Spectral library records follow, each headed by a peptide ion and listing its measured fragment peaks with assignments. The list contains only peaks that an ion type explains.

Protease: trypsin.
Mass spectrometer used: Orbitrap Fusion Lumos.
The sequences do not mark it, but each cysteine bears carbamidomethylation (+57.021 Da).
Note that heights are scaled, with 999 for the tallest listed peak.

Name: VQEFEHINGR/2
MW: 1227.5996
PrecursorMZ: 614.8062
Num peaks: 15
101.071 177 immonium Q
120.081 458 immonium F
211.108 192 b2-17
228.134 373 b2
298.664 88 y5^2
346.183 271 y3
357.176 121 b3
459.266 205 y4
556.268 174 y9-18^2
596.325 335 y5
725.369 399 y6
872.432 752 y7
983.466 236 y8-18
1001.477 999 y8
1112.513 522 y9-17
Confidence in the match: 99%

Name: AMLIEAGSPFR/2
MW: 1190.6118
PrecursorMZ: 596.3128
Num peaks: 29
120.080 14 immonium F
158.091 17 y1-17
175.090 274 a2
175.117 81 y1
185.093 16 SP internal
199.180 168 LI-28 internal
203.085 453 b2
215.139 30 IE-28 internal
217.136 27 ML-28 internal
227.175 65 LI internal
243.133 54 IE internal
245.130 40 ML internal
314.172 16 IEA internal
316.168 350 b3
356.216 18 LIE internal
402.212 89 y3-17
419.238 94 y3
429.253 18 b4
506.271 73 y4
545.285 11 y5-18
563.293 315 y5
617.299 17 y6-17
634.330 505 y6
745.360 73 y7-18
746.348 40 y7-17
763.372 999 y7
858.447 17 y8-18
876.456 532 y8
989.542 263 y9
Confidence in the match: 99%

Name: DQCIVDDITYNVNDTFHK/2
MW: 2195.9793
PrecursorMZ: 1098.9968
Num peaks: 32
110.071 109 immonium H
129.102 46 y1-18
133.043 208 immonium C(cam)
226.081 97 b2-18
244.093 655 b2
246.126 276 CI-28 internal
266.161 174 y2-18
274.122 174 CI internal
284.171 143 y2
285.136 73 FH internal
376.129 80 a3
386.179 69 TFH internal
387.094 128 b3-17
404.123 999 b3
431.237 105 y3
517.207 177 b4
532.288 212 y4
647.307 74 y5
761.352 315 y6
860.435 95 y7
974.465 270 y8
1137.531 254 y9
1220.570 75 y10-18
1221.535 74 y10-17
1238.579 533 y10
1351.668 124 y11
1449.653 75 y12-17
1466.685 112 y12
1563.716 67 y13-18
1564.676 69 y13-17
1581.711 369 y13
1680.759 111 y14
Confidence in the match: 99%